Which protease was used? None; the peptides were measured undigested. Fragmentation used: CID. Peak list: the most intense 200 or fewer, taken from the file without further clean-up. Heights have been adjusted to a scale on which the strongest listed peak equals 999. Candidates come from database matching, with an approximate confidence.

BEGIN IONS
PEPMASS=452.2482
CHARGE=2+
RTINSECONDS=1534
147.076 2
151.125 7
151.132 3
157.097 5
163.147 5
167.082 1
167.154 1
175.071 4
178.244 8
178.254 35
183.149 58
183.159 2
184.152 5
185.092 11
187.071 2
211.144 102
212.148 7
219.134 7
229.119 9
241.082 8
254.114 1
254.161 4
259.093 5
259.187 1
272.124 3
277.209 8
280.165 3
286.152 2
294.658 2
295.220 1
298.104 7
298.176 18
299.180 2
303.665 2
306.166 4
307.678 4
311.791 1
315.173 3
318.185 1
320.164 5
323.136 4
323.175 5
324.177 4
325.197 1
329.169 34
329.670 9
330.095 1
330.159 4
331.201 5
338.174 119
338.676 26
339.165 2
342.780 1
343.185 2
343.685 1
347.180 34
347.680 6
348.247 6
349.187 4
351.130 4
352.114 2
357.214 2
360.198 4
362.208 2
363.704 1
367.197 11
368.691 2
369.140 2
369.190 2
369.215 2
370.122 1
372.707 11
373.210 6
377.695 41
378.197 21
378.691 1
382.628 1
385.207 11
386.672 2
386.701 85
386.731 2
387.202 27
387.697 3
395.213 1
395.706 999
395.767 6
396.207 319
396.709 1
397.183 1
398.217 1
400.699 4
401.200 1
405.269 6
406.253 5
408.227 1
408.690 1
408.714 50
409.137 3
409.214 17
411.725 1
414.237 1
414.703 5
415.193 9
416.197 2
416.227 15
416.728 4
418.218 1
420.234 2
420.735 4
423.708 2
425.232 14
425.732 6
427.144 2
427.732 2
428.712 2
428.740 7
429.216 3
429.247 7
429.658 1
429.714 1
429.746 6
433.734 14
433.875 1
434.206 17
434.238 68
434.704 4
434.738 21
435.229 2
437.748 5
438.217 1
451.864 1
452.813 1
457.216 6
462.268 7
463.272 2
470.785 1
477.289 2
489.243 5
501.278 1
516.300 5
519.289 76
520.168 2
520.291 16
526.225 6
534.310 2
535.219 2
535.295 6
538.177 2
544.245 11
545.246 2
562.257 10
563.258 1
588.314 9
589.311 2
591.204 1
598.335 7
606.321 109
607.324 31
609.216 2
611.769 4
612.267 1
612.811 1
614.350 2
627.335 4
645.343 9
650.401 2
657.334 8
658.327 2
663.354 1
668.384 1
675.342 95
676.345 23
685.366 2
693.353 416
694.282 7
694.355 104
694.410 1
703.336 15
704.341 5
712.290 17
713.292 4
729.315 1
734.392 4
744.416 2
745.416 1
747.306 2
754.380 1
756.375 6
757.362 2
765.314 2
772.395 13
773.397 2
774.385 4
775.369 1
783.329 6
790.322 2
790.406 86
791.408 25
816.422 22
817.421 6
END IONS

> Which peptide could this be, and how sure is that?
LPSSGRSSL (prob. 90%); alternatively IPSSKRTD (prob. 5%)
Another sequence also explains some of the peaks.

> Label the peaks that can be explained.
y8(2+) 395.706 | y7 693.353 | y8(2+) M+1 396.207 | y7-H2O(2+) 338.174 | y6 606.321 | y7 M+1 694.355 | b2 211.144 | y7-H2O 675.342 | y8 790.406 | b8(2+) 386.701 | y5 519.289 | a2 183.149 | b8-H2O(2+) 377.695 | y7(2+) 347.180 | y6 M+1 607.324 | b8(2+) M+1 387.202 | y7-H2O(2+) M+1 338.676 | y8 M+1 791.408 | y7-H2O M+1 676.345 | b8-H2O(2+) M+1 378.197 | b3 298.176 | y5 M+1 520.291 | b8 772.395 | b4 385.207 | int PS 185.092 | b4-H2O 367.197 | y6-H2O 588.314 | y4 462.268 | y2 219.134 | b6 598.335 | b2 M+1 212.148 | y7(2+) M+1 347.680 | a2 M+1 184.152 | int PS-CO 157.097 | y3 306.166 | int SS 175.071 | b3-H2O 280.165 | int PSS 272.124 | int SS-CO 147.076 | y6-H2O(2+) 294.658 | b8 M+1 773.397 | b7(2+) 343.185 | b3 M+1 299.180 | a4 357.214 | b7 685.366 | y6(2+) 303.665 | y4 M+1 463.272 | int PS-H2O 167.082 | y5-H2O 501.278 | b8-H2O 754.380 | int PSS-H2O 254.114 | y8(2+) M+2 396.709 | b7(2+) M+1 343.685

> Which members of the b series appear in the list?
b2, b3, b4, b6, b7 and b8.

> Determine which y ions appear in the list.
y2, y3, y4, y5, y6, y7 and y8.